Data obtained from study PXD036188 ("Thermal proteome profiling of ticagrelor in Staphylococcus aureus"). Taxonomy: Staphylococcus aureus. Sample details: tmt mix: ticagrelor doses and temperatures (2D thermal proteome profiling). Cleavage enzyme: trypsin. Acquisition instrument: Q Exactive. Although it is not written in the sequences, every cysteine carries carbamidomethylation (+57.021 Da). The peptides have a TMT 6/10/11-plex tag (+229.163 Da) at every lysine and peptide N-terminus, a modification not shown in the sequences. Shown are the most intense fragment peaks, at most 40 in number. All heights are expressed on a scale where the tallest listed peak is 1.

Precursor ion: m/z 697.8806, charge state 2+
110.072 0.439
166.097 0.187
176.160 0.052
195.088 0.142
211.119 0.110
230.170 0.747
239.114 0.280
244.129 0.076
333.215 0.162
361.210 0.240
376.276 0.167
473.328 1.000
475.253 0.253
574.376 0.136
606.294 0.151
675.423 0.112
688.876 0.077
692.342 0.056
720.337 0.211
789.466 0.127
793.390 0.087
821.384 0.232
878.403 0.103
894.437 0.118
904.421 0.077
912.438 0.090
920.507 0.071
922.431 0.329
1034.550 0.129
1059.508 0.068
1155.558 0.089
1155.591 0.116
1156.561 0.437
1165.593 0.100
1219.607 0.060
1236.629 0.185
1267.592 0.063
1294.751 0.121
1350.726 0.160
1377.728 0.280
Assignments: 376.276 = y1 +K, 473.328 = y2 +P, 574.376 = y3 +T, 675.423 = y4 +T, 789.466 = y5 +N, 920.507 = y6 +M, 1034.550 = y7 +N, 361.210 = b1 +M, 475.253 = b2 +N, 606.294 = b3 +M, 720.337 = b4 +N, 821.384 = b5 +T, 922.431 = b6 +T, 904.421 = b6-H2O, 333.215 = a1, 692.342 = a4, 793.390 = a5, 894.437 = a6, 688.876 = precursor-H2O++, 230.170 = intact tag
Peptide: MNMNTTPK
Match probability: 0.99
Mods: only the fixed ones
Molecular formula: C53[13C]8H105N13[15N]2O17S2
Calculated monoisotopic mass: 1393.7463 Da
Cleavages seen: 7 of 7
Residues the ladder does not order: none